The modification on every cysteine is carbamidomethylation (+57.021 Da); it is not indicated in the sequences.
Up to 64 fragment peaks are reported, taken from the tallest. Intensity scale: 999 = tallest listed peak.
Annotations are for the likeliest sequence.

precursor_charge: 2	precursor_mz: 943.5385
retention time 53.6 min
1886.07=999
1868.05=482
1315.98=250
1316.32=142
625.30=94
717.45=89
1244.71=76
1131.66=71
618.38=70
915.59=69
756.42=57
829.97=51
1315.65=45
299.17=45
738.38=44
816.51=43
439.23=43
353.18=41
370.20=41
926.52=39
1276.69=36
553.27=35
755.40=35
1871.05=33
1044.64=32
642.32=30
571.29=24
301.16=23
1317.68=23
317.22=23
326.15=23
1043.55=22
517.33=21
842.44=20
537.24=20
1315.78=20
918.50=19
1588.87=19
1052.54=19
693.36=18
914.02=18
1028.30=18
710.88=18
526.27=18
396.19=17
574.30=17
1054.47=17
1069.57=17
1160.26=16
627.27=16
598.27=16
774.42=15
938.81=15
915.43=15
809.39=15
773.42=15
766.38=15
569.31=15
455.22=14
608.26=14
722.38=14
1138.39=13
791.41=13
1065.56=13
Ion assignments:
317.22	y3
517.33	y5
618.38	y6
717.45	y7
816.51	y8
915.59	y9
1044.64	y10
1131.66	y11
1315.78	y13
829.97	y17++
299.17	b3
571.29	b6
642.32	b7
755.40	b8
842.44	b9
353.18	b4-NH3
439.23	b5-H2O
553.27	b6-H2O
625.30	b7-NH3
738.38	b8-NH3
1052.54	b11-H2O
1886.07	p
Top hit: QVAASNALSEVVVTSLGIK
Conf.: 99%
Modified residues: none
Elemental formula: C82H144N22O28
Monoisotopic mass: 1885.0520 Da
Explained intensity: 52%
Bonds covered: 12 of 18
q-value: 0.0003
Protein's organism: Flavobacterium johnsoniae
Specificity: one end was not made by the enzyme
Stretches of unproven order: Q1-V2, A4-N6, S15-L16, G17-K19

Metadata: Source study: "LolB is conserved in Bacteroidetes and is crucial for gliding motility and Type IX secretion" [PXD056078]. Species sampled: Flavobacterium johnsoniae. Peptides were produced with trypsin as the protease. Acquired on timsTOF Pro.